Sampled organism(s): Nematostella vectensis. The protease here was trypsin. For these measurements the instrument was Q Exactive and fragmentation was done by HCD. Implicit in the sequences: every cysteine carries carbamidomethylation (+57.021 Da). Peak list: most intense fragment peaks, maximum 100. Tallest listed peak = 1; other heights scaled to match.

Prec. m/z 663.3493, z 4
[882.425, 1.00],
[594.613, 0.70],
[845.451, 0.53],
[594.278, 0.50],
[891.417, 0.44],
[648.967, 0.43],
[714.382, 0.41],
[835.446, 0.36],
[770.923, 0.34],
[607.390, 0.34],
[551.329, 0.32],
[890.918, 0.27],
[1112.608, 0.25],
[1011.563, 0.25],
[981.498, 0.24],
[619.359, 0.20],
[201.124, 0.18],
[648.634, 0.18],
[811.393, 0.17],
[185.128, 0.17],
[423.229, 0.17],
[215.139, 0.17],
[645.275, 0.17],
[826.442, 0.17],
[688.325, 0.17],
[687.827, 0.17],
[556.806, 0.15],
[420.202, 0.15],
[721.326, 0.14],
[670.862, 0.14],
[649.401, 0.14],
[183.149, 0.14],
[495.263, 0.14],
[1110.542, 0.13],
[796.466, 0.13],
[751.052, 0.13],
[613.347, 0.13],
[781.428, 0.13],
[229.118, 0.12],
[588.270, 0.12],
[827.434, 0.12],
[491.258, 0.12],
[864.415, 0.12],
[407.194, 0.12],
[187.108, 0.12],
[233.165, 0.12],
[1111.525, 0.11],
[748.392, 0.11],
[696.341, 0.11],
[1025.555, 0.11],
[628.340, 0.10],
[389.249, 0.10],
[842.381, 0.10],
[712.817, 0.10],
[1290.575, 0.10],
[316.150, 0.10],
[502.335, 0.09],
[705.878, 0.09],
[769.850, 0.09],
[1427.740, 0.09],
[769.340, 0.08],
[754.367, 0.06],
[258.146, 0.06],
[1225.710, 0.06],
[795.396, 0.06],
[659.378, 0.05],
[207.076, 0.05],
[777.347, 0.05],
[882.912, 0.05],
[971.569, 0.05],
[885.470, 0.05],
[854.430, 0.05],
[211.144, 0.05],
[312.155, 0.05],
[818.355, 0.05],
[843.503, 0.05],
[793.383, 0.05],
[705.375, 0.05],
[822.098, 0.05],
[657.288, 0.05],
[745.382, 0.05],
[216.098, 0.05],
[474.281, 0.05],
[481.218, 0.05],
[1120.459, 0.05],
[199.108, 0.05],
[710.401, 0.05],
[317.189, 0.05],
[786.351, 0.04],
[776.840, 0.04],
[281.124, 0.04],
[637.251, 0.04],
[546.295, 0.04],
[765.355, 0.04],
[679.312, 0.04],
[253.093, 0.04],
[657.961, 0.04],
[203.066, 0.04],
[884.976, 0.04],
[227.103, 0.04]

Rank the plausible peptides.
- SVTLHDTGAVELSDLTSQFFLNKK (0.99)

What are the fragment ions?
b2 187.11, LSD internal 316.15, y3 389.25, b10^2+ 491.26, y4 502.34, y9^2+ 556.81, y10^2+ 613.35, y5 649.40, y11^2+ 670.86, y12-H2O^2+ 705.38, y12-NH3^2+ 705.88, y12^2+ 714.38, b7 754.37, y13^2+ 770.92, b8-H2O 793.38, y6 796.47, b8 811.39, y22^3+ 822.10, y14-H2O^2+ 826.44, y14^2+ 835.45, a9 854.43, b9-H2O 864.42, b9 882.43, y15^2+ 884.98, y15^2+ iso1 885.47, b10 981.50, y8 1011.56, b11 1110.54, y9 1112.61, y10 1225.71, y12 1427.74

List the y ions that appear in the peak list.
y3, y4, y5, y6, y8, y9, y10, y11, y12, y13, y14, y15 and y22.

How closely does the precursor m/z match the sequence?
We calculate m/z 663.3485, so the error is +1.2 ppm.

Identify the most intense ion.
m/z 882.425 represents b9, namely the first 9 residues (SVTLHDTGA), charge 1+.

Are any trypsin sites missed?
1 altogether: after K23.